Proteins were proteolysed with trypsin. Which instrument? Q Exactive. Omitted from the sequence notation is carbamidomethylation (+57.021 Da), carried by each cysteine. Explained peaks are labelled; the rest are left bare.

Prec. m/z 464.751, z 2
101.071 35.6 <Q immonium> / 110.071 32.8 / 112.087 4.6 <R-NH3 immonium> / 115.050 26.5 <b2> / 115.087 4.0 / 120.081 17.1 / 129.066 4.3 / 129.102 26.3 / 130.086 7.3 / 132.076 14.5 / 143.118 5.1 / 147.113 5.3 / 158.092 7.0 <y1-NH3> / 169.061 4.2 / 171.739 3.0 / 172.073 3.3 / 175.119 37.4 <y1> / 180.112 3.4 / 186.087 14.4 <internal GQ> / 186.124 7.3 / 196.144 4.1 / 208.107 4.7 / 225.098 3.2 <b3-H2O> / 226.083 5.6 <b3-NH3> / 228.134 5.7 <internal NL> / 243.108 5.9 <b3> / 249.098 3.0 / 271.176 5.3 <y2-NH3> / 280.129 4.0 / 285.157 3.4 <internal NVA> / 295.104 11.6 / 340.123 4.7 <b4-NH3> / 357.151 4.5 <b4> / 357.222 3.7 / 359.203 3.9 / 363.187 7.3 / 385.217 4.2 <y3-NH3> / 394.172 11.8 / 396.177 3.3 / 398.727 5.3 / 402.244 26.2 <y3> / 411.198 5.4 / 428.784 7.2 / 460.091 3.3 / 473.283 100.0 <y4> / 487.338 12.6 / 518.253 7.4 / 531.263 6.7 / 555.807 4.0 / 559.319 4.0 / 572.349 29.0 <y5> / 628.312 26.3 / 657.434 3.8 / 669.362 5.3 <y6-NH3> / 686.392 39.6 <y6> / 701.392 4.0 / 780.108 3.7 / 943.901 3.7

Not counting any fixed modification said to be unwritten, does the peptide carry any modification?
No, there is none to report.

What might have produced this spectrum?
GGQNVANLR (confidence 99%)